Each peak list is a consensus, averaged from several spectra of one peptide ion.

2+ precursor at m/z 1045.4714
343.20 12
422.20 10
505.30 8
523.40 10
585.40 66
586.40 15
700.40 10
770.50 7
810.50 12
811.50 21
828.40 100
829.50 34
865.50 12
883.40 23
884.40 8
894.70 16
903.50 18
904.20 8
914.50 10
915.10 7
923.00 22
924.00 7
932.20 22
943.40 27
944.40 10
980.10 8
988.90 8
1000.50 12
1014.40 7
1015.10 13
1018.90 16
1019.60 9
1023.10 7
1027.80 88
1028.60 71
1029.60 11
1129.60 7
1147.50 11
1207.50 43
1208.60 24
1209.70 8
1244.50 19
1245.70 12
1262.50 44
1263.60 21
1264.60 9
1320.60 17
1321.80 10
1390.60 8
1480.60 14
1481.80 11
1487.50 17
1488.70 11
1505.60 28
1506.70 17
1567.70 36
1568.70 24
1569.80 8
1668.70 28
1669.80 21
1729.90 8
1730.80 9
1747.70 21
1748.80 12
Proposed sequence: GGIGHTSC[Carbamidomethyl]LYTDQDNQPAR [confident]
Mods: carbamidomethylation on C8 | Chemical formula: C85H132N28O32S | Explained intensity: 67% | Cleavages seen: 13 of 18 | From protein: Bifunctional aldehyde-alcohol dehydrogenase AdhE (adhE, P0A9Q7) | Taxon: Escherichia coli
What each peak is: y7 (828.40); y5 (585.40); b12 (1262.50); y10 (1207.50); y13 (1567.70); y7 iso1 (829.50); y14 (1668.70); b14 (1505.60); y8 (943.40); y13 iso1 (1568.70); y10 iso1 (1208.60); b9 (883.40); y16(2+) (932.20); b17(2+) or y16-H2O(2+) (923.00); y14 iso1 (1669.80); b12 iso1 (1263.60); b16 (1747.70); b12-H2O (1244.50); y15(2+) (903.50); y11 (1320.60); b14 iso1 (1506.70); y5 iso1 (586.40); y12 (1480.60); b12-H2O iso1 (1245.70); y3 (343.20); b16 iso1 (1748.80); b15(2+) or y7-H2O (810.50); b11 (1147.50); y8 iso1 (944.40); b5 (422.20); y6 (700.40); b16-H2O iso1 (1730.80); y17(2+) (988.90); b16-H2O (1729.90); b6-H2O (505.30); b9 iso1 (884.40); b13 (1390.60); b11-H2O (1129.60); b8 (770.50)

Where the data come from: The material is from Escherichia coli. Fragmented using CID. Fragment tolerance: 0.5 m/z.